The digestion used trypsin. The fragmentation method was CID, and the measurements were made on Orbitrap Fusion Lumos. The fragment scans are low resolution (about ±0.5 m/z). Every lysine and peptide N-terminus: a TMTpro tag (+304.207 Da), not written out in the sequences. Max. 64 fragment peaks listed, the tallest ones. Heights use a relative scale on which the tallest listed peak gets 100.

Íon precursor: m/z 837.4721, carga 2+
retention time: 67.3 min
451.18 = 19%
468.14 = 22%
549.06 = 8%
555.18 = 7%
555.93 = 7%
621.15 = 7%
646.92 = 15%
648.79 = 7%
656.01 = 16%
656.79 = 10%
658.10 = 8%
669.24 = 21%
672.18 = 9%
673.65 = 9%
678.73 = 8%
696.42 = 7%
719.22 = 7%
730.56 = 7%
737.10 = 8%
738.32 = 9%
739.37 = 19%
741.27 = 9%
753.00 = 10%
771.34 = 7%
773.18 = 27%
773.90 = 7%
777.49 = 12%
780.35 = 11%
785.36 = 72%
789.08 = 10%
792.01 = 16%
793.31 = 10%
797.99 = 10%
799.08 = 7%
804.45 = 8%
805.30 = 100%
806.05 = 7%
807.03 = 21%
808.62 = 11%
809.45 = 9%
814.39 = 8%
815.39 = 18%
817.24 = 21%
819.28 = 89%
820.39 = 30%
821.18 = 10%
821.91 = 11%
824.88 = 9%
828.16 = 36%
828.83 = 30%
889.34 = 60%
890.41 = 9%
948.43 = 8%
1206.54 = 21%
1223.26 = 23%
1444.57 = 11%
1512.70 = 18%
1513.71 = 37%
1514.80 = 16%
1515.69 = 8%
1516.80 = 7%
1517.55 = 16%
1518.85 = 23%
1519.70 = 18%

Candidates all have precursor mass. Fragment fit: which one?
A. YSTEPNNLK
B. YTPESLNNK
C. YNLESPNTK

Option A, YSTEPNNLK. b and y ions matched in the spectrum: 10 for A, 5 for B and 5 for C.

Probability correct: 99%
Matched peaks: [(451.18, "y1"), (889.34, "y5"), (1206.54, "y8"), (468.14, "b1"), (555.18, "b2"), (656.01, "b3"), (785.36, "b4"), (828.16, "precursor-18^2+"), (890.41, "y5 M+1")]